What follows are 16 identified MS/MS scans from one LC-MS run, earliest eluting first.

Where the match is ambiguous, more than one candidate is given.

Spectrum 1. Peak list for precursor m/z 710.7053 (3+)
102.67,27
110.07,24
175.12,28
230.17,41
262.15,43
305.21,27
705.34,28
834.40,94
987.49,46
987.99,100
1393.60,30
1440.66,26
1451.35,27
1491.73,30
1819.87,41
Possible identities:
#1 (+304.21)-K(+304.21)GSGGGEDEQSVESR (confidence 90%)
Mods: a TMTpro tag on the N-terminus and a TMTpro tag on K1
Observed mass: 2129.094 Da
Fragment matches:
175.12 y1
262.15 y2
305.21 intact tag
705.34 y6
834.40 y7
1393.60 y14

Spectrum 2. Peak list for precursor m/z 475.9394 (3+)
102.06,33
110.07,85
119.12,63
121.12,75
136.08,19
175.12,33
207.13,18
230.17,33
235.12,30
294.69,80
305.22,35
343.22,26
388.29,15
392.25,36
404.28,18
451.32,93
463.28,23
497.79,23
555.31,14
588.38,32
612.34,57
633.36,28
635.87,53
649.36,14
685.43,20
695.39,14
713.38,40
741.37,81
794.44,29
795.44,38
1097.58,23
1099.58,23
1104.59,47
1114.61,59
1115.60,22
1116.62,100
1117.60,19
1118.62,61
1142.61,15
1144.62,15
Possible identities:
#1 (+304.21)-SYGEPHK(+304.21) (confidence 99%)
Mods: a TMTpro tag on the N-terminus and a TMTpro tag on K7
Observed mass: 1424.796 Da
Fragment matches:
102.06 Imm-E
110.07 Imm-H
136.08 Imm-Y
294.69 y2(2+)
305.22 intact tag
343.22 y3(2+)
392.25 b1
451.32 y1
555.31 b2
588.38 y2
612.34 b3
685.43 y3
713.38 a4
741.37 b4

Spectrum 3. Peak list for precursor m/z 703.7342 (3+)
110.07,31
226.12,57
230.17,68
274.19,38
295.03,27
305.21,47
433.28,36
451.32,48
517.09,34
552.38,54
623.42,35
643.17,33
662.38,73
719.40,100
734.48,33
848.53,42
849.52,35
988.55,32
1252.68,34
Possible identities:
#1 (+304.21)-GATQGPSTGTVPQATK(+304.21) (confidence 90%)
Mods: a TMTpro tag on the N-terminus and a TMTpro tag on K16
Observed mass: 2108.181 Da
Fragment matches:
226.12 internal-PQ
305.21 intact tag
433.28 b2
451.32 y1
552.38 y2
623.42 y3
662.38 b4
719.40 b5
848.53 y5

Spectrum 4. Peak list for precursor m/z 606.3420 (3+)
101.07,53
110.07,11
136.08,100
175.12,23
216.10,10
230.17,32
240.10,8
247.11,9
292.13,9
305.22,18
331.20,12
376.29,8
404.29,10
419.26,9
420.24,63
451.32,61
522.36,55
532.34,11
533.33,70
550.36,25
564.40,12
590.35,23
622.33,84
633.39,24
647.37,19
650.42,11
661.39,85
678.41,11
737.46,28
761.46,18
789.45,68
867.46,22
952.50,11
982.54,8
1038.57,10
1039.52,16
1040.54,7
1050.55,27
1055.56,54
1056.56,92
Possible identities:
#1 (+304.21)-DLQQYQSQAK(+304.21) (confidence 99%)
Mods: a TMTpro tag on the N-terminus and a TMTpro tag on K10
Observed mass: 1816.004 Da
Fragment matches:
101.07 Imm-Q
136.08 Imm-Y
216.10 internal-QS
292.13 internal-QY
305.22 intact tag
420.24 b1
451.32 y1
522.36 y2
533.33 b2
633.39 a3
650.42 y3
661.39 b3
789.45 b4
952.50 b5

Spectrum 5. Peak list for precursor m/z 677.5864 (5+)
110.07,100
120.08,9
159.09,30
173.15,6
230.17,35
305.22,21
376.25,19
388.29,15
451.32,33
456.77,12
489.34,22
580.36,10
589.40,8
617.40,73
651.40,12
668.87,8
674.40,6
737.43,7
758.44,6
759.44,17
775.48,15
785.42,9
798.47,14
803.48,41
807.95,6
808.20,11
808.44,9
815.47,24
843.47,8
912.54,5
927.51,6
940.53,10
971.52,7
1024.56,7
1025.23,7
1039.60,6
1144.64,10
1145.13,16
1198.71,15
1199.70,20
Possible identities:
#1 (+304.21)-ALQWHPDK(+304.21)NPDNK(+304.21)EFAEK(+304.21) (confidence 99%)
Mods: a TMTpro tag on the N-terminus, a TMTpro tag on K8, a TMTpro tag on K13 and a TMTpro tag on K18
Observed mass: 3382.896 Da
Fragment matches:
110.07 Imm-H
120.08 Imm-F
159.09 Imm-W
305.22 intact tag
376.25 b1
451.32 y1
489.34 b2
580.36 y2
589.40 a3
617.40 b3
651.40 y3
737.43 y7(2+)
759.44 internal-PDK(+304.21)N
775.48 a4
798.47 y4
803.48 b4
815.47 y13(3+)
843.47 y9(2+)
912.54 a5
927.51 y5
940.53 b5
971.52 internal-PDK(+304.21)NPD

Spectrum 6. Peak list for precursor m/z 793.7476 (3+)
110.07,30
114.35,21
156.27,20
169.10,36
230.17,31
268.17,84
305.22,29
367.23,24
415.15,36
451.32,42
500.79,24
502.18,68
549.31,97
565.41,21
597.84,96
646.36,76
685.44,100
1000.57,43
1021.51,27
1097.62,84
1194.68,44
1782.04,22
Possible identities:
#1 (+42.01)-SSDTSPAVVTTPPPPSMPHK(+304.21) (confidence 90%)
Mods: acetylation on the N-terminus and a TMTpro tag on K20
Observed mass: 2378.221 Da
Fragment matches:
110.07 Imm-H
169.10 internal-PA
268.17 internal-PAV
305.22 intact tag
367.23 internal-PAVV
415.15 b4-H2O
451.32 y1
500.79 y6(2+)
502.18 b5-H2O
549.31 y7(2+)
597.84 y8(2+)
646.36 y9(2+)
685.44 y3
1000.57 y6
1097.62 y7
1194.68 y8

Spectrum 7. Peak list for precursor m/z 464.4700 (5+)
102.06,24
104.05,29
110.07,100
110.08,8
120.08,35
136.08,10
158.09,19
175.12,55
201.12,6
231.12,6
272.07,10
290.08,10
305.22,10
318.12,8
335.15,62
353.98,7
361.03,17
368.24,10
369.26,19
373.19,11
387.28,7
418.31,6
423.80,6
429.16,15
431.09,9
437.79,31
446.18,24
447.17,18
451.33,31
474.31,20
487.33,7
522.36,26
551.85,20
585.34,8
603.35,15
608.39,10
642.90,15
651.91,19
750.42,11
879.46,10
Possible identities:
#1 (+304.21)-K(+304.21)HVELSHEFESLVR (confidence 99%)
Mods: a TMTpro tag on the N-terminus and a TMTpro tag on K1
Observed mass: 2317.314 Da
Fragment matches:
102.06 Imm-E
110.07 Imm-H
120.08 Imm-F
158.09 y1-NH3
175.12 y1
201.12 internal-LS
305.22 intact tag
368.24 b4(3+)
369.26 b1(2+)
387.28 y3
437.79 b2(2+)
474.31 y4
487.33 b3(2+)
551.85 b4(2+)
585.34 y5-H2O
603.35 y5
608.39 b5(2+)
642.90 b6-H2O(2+)
651.91 b6(2+)
750.42 y6
879.46 y7

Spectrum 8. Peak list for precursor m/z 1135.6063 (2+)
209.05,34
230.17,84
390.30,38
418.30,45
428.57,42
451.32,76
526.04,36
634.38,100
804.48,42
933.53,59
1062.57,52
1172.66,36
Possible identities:
#1 (+304.21)-LTDVAEEC(+57.02)QNNQLK(+304.21) (confidence 90%)
Mods: a TMTpro tag on the N-terminus, carbamidomethylation on C8 and a TMTpro tag on K14
Observed mass: 2269.198 Da
Fragment matches:
390.30 a1
418.30 b1
451.32 y1
634.38 b3
804.48 b5
933.53 b6
1062.57 b7

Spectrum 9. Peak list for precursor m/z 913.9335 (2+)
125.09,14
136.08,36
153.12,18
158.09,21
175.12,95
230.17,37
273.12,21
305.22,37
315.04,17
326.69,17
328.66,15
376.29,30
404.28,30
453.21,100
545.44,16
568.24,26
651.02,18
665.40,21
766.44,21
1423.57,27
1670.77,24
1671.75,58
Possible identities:
#1 (+304.21)-VFNTYSNEDYDR (confidence 99%)
Mods: a TMTpro tag on the N-terminus
Observed mass: 1825.852 Da
Fragment matches:
136.08 Imm-Y
158.09 y1-NH3
175.12 y1
273.12 y2-NH3
305.22 intact tag
376.29 a1
404.28 b1
453.21 y3
568.24 y4
665.40 b3
766.44 b4
1423.57 y11

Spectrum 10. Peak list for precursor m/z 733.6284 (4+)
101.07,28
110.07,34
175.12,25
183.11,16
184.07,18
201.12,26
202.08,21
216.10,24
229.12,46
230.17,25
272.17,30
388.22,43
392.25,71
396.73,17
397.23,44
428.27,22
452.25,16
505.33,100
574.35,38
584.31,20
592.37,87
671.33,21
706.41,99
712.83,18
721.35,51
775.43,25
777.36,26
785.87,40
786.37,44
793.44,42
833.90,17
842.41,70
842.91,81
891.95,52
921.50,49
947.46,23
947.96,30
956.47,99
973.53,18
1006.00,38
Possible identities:
#1 (+304.21)-SISNSQVEVLENC(+57.02)GHSVVMERPR (confidence 99%)
Mods: a TMTpro tag on the N-terminus and carbamidomethylation on C13
Observed mass: 2930.484 Da
Fragment matches:
101.07 Imm-Q
110.07 Imm-H
175.12 y1
183.11 internal-IS-H2O
184.07 internal-SN-H2O
201.12 internal-IS
202.08 internal-SN
216.10 internal-SQ
229.12 internal-VE
272.17 y2
392.25 b1
428.27 y3
505.33 b2
574.35 b3-H2O
584.31 y10(2+)
592.37 b3
671.33 y5-NH3
706.41 b4
712.83 y12-NH3(2+)
721.35 y12(2+)
775.43 b5-H2O
777.36 y13-NH3(2+)
785.87 y13(2+)
786.37 y13(2+) M+1
793.44 b5
833.90 y14-NH3(2+)
842.41 y14(2+)
842.91 y14(2+) M+1
891.95 y15(2+)
921.50 b6
947.46 y16-H2O(2+)
947.96 y16-NH3(2+)
956.47 y16(2+)
973.53 y8
1006.00 y17(2+)

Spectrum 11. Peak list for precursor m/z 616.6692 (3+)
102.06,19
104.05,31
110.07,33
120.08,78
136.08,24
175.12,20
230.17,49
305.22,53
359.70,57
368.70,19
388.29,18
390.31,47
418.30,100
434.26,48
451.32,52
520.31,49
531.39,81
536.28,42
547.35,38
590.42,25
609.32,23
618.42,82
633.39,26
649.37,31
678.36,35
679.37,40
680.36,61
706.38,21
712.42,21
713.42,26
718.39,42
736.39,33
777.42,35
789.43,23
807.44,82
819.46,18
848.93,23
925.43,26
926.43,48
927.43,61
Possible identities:
#1 (+304.21)-GMGGAMDLVSSSK(+304.21) (confidence 90%)
Mods: a TMTpro tag on the N-terminus and a TMTpro tag on K13
Observed mass: 1846.986 Da
Fragment matches:
104.05 Imm-M
305.22 intact tag
451.32 y1
520.31 y7(2+)
678.36 b5
712.42 y4

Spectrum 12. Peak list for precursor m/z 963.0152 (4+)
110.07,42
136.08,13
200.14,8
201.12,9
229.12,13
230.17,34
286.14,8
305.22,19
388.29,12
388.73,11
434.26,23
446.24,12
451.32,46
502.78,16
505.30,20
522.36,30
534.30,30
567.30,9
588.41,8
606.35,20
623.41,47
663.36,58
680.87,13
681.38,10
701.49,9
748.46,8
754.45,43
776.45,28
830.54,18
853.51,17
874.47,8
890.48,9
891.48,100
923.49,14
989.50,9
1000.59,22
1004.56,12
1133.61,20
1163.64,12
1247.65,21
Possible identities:
#1 (+304.21)-EATGIDLENIVYYK(+304.21)DDTHYFVMTAK(+304.21) (confidence 99%)
Mods: a TMTpro tag on the N-terminus, a TMTpro tag on K14 and a TMTpro tag on K25
Observed mass: 3848.032 Da
Fragment matches:
110.07 Imm-H
136.08 Imm-Y
201.12 internal-ID-CO
229.12 internal-ID
286.14 internal-GID
305.22 intact tag
434.26 b1
451.32 y1
505.30 b2
522.36 y2
606.35 b3
623.41 y3
663.36 b4
748.46 a5
754.45 y4
776.45 b5
853.51 y5
874.47 internal-YYK(+304.21)D
891.48 b6
1000.59 y6
1004.56 b7
1133.61 b8
1163.64 y7
1247.65 b9

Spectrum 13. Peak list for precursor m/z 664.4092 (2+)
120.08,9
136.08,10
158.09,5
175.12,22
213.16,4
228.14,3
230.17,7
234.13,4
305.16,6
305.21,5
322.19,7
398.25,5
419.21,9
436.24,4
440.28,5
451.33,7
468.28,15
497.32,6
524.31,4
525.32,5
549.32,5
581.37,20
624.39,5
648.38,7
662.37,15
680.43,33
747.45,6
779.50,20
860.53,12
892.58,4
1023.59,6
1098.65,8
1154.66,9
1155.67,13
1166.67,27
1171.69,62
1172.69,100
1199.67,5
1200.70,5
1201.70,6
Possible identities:
#1 (+304.21)-YLVVLNFR (confidence 99%)
Mods: a TMTpro tag on the N-terminus
Observed mass: 1326.804 Da
Fragment matches:
120.08 Imm-F
136.08 Imm-Y
158.09 y1-NH3
175.12 y1
305.16 y2-NH3
322.19 y2
419.21 y3-NH3
436.24 y3
440.28 a1
468.28 b1
549.32 y4
581.37 b2
648.38 y5
680.43 b3
747.45 y6
779.50 b4
860.53 y7
892.58 b5

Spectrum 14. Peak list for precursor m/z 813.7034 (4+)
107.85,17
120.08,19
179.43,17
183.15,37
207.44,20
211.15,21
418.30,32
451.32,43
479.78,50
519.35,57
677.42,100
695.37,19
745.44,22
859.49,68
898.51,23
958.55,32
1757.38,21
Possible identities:
#1 (+304.21)-ITPENVQIIFDDPLPISYSQPEK(+304.21) (confidence 90%)
Mods: a TMTpro tag on the N-terminus and a TMTpro tag on K23
Observed mass: 3250.784 Da
Fragment matches:
120.08 Imm-F
183.15 internal-PL-CO
211.15 internal-PL
418.30 b1
451.32 y1
519.35 b2
677.42 y3
745.44 b4
859.49 b5
958.55 b6

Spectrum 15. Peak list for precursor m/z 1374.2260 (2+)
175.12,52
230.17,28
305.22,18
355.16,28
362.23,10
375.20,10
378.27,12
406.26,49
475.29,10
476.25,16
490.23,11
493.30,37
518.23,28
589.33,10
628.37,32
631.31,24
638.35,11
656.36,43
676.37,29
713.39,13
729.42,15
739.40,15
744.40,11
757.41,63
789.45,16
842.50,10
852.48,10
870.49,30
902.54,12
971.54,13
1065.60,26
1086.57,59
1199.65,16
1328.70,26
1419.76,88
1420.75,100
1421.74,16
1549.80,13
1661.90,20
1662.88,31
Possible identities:
#1 (+304.21)-TSYTLTDLEPGAEYIISITAER (confidence 99%)
Mods: a TMTpro tag on the N-terminus
Observed mass: 2746.437 Da
Fragment matches:
175.12 y1
305.22 intact tag
355.16 internal-EPGA
375.20 y3
378.27 a1
406.26 b1
475.29 b2-H2O
476.25 y4
493.30 b2
518.23 internal-PGAEY
589.33 y5
628.37 a3
631.31 internal-PGAEYI
638.35 b3-H2O
656.36 b3
676.37 y6
729.42 a4
739.40 b4-H2O
757.41 b4
789.45 y7
842.50 a5
852.48 b5-H2O
870.49 b5
902.54 y8
971.54 b6
1065.60 y9
1086.57 b7
1199.65 b8
1328.70 b9
1419.76 y13
1420.75 y13 M+1
1661.90 y15

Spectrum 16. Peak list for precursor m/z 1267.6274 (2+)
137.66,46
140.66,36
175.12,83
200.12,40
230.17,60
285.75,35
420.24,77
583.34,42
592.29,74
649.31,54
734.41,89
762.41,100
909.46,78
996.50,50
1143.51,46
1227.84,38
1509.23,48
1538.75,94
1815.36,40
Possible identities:
#1 (+304.21)-DGDGIFSPGGAISNMYSIMAAR (confidence 90%)
Mods: a TMTpro tag on the N-terminus
Observed mass: 2533.240 Da
Fragment matches:
175.12 y1
420.24 b1
592.29 b3
649.31 b4
734.41 a5
762.41 b5
909.46 b6
996.50 b7
1538.75 y15

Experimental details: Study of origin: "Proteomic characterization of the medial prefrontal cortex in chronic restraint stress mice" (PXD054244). The sample was sourced from Mus musculus. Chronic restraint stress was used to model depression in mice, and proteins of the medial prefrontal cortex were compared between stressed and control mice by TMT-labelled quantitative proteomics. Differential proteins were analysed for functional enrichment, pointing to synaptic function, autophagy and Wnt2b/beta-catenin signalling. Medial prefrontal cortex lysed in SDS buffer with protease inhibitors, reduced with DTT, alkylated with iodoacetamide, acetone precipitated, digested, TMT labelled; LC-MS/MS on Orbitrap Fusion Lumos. Conditions of this sample: material: medial prefrontal cortex. Protein digestion was performed with trypsin. Acquisition was done on Orbitrap Fusion Lumos.